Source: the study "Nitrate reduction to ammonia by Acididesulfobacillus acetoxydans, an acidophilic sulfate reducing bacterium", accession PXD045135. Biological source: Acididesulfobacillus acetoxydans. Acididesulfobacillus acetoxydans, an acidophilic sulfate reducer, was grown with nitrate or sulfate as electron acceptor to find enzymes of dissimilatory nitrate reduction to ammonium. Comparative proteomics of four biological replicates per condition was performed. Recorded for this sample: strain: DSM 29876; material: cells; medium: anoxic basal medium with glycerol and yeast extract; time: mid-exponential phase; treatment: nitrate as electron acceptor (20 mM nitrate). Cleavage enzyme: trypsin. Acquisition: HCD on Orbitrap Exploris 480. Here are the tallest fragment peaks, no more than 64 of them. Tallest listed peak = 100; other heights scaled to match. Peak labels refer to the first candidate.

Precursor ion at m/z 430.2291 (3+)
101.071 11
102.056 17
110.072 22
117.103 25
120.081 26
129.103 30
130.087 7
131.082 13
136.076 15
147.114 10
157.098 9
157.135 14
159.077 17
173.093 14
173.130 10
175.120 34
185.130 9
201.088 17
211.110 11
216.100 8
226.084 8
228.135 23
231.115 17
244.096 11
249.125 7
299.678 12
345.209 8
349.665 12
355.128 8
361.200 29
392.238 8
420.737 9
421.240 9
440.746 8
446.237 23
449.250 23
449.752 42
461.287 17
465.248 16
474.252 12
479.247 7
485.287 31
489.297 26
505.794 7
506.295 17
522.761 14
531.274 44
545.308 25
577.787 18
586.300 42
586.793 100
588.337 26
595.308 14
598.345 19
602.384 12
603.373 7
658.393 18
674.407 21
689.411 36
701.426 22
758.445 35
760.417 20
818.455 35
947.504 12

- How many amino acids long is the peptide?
  Its length is 10 residues.

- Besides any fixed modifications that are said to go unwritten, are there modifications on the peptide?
  No modification to report.

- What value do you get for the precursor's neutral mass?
  Neutral mass = 3 × (m/z − 1.00728) = 1287.665 Da.

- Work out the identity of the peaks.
  imm Q (101.071) | imm E (102.056) | y1 (175.120) | b2-NH3 (211.110) | b2 (228.135) | y5++ (345.209) | y2 (361.200) | y7-H2O++ (465.248) | y7++ (474.252) | y3 (489.297) | y8-NH3++ (522.761) | y8++ (531.274) | y9-H2O++ (586.300) | y9-NH3++ (586.793) | y9++ (595.308) | y4 (602.384) | y5 (689.411) | y6 (818.455) | y7 (947.504)

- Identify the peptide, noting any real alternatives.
  VQNEESLKWR
ID confidence: 99%

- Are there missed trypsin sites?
  The count is 1, after K8.

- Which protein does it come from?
  tRNA-2-methylthio-N(6)-dimethylallyladenosine synthase (miaB, A0A8S0X5U3), residues 369 to 378.